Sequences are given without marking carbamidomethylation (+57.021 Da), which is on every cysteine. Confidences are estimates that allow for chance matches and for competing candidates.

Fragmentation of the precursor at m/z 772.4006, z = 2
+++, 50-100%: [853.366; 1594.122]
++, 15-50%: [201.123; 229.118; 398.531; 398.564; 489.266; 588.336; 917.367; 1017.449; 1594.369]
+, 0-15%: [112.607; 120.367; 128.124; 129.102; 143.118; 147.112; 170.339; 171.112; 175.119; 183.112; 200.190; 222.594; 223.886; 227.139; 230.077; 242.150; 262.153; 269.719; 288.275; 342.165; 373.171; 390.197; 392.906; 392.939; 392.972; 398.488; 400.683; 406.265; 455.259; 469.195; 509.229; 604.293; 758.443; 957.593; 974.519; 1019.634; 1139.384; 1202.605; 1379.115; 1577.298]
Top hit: EVINNSEAVVVNEK
Certainty: 99%
Elemental formula: C65H110N18O25
Mass error: -1.5 ppm
Matched intensity: 23%
Backbone bonds with an ion: 8 of 13
From protein: Protein kinase (G4VPT2)
Protein's organism: Schistosoma mansoni
Residues whose order the peaks leave open: E1-V2, S6-E7, A8-V9, N12-E13
Marked peaks:
129.10 y1-18
147.11 y1
201.12 a2
229.12 b2
373.17 y3-17
390.20 y3
489.27 y4
588.34 y5
758.44 y7
974.52 y9
1202.61 y11

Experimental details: The sample was taken from Schistosoma mansoni. Sample details: material: esophageal fragment of adult worm; time: adult, 45 days after mouse infection. The proteins were cleaved with trypsin. These spectra were measured on Q Exactive HF.